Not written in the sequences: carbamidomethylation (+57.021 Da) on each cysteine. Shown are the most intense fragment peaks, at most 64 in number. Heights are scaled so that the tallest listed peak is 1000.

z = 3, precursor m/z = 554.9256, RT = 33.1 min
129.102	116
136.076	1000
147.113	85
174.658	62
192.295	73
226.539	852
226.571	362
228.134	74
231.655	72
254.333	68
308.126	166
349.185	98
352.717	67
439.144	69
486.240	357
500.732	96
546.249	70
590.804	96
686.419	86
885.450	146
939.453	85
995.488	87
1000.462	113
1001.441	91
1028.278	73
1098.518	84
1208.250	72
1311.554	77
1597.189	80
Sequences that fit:
1. SGYINQDGGWVHSSR (strong)
Chemical formula: C71H103N23O24
Calculated mass: 1661.7546 Da
Intensity explained: 43%
Protein match: FAD dependent oxidoreductase domain-containing protein (FOMPIDRAFT_1143829, S8EC61)
Protein positions: 139-153
Stretches of unproven order: S1-Y3, I4-Q6, G8-V11, S13-R15
Fragment ions:
129.102	116 = ?
136.076	1000 = Y immonium
147.113	85 = ?
174.658	62 = ?
192.295	73 = ?
226.539	852 = ?
226.571	362 = ?
228.134	74 = int. IN
231.655	72 = ?
254.333	68 = ?
308.126	166 = b3
349.185	98 = y3
352.717	67 = ?
439.144	69 = ?
486.240	357 = y4
500.732	96 = y9²⁺
546.249	70 = ?
590.804	96 = ?
686.419	86 = ?
885.450	146 = y8
939.453	85 = ?
995.488	87 = ?
1000.462	113 = y9
1001.441	91 = ?
1028.278	73 = ?
1098.518	84 = ?
1208.250	72 = ?
1311.554	77 = ?
1597.189	80 = ?

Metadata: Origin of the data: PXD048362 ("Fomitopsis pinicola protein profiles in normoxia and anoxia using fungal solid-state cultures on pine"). The sample was taken from Fomitopsis pinicola. Cleavage enzyme: trypsin. Run on Orbitrap Exploris 480.